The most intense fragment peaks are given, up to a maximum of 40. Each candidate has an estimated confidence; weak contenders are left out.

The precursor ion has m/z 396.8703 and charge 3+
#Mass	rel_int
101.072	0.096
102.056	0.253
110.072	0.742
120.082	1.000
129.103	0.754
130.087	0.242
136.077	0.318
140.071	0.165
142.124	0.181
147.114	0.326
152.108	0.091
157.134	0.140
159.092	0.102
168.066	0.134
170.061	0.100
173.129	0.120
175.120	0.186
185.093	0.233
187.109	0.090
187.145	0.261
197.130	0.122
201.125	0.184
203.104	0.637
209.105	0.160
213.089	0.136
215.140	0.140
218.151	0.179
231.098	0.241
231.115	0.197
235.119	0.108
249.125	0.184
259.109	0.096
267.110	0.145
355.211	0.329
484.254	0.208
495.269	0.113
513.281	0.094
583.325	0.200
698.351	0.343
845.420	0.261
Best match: LTEFDVEHAK
Assignment confidence: 99%
Modifications: none
Molecular formula: C53H81N13O18
Error: +5.7 ppm
Matched intensity: 71%
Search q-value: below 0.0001
Protein match: Mitochondrial 37S ribosomal protein MRPS35 (CAALFM_C205300CA, A0A1D8PHE0)
Protein positions: 237-246
Organism: Candida albicans
Residues whose order the peaks leave open: L1-T2
Peaks accounted for:
ion	m/z
y1	147.114
y2	218.151
y3	355.211
y4	484.254
y5	583.325
y6	698.351
y7	845.420
b2	215.140
y1-H2O	129.103
y1-NH3	130.087
y2-NH3	201.125
b2-H2O	197.130
a2	187.145
int. TE-CO	203.104
int. HA	209.105
int. TE-H2O	213.089
int. TE	231.098
int. EH	267.110
immonium E	102.056
immonium H	110.072
immonium F	120.082

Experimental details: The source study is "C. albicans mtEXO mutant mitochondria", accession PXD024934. The sample was obtained from Candida albicans. Recorded for this sample: material: isolated mitochondria; extract: FASP trypsin digest. The digesting enzyme was trypsin. For these measurements the instrument was LTQ Orbitrap Elite and fragmentation was done by HCD.